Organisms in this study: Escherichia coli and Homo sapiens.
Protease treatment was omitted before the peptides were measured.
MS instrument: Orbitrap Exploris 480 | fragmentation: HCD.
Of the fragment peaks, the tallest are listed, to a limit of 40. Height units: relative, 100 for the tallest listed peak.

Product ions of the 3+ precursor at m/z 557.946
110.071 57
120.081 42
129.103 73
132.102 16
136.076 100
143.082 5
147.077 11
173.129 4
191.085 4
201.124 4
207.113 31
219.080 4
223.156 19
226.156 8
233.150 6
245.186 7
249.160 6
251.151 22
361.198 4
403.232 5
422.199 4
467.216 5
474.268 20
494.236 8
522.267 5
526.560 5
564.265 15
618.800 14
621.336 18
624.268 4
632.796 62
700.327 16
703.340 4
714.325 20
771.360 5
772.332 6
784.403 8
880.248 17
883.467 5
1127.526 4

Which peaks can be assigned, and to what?
y1 = 132.102 | y2 = 245.186 | b2 = 251.151 | b4 = 494.236 | b6 = 772.332 | b9 = 1127.526 | b9(2+) = 564.265 | b10(2+) = 632.796 | b11(2+) = 714.325 | b3-H2O = 361.198 | a2 = 223.156 | H immonium = 110.071 | Y immonium = 136.076

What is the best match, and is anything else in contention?
HLQDYDQARHYLL
Confidence: high

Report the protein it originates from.
Tetratricopeptide repeat protein 9C (TTC9C, Q8N5M4, Homo sapiens), residues 120 to 132.